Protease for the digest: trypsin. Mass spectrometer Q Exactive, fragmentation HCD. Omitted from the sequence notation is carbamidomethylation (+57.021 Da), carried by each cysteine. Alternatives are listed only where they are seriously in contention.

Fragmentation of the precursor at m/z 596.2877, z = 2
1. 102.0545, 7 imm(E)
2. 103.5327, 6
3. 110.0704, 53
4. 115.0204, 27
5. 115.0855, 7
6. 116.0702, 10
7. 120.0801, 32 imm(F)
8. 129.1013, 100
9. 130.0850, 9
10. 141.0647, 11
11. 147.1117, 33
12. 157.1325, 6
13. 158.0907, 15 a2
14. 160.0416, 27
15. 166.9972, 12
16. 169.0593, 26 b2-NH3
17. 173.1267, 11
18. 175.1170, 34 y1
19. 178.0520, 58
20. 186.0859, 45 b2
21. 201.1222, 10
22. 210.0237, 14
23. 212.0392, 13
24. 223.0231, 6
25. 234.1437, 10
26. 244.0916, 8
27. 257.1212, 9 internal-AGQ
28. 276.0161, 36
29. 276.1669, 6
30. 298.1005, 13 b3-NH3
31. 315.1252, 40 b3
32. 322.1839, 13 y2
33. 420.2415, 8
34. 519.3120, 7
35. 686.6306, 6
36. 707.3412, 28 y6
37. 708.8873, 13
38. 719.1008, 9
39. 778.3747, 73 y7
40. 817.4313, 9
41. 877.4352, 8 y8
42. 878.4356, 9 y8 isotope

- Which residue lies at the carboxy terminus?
  Arginine, i.e. R.

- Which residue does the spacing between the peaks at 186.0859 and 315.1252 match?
  Taking the difference yields 129.0393, in agreement with glutamate (E), residue mass 129.0426.

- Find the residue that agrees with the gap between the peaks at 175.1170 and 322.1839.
  Subtraction gives 147.0669, which matches the residue mass of phenylalanine (F) (147.0684).

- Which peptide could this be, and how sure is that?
  #1 ANEVAGQAEFR [confident]

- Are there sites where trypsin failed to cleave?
  There are none.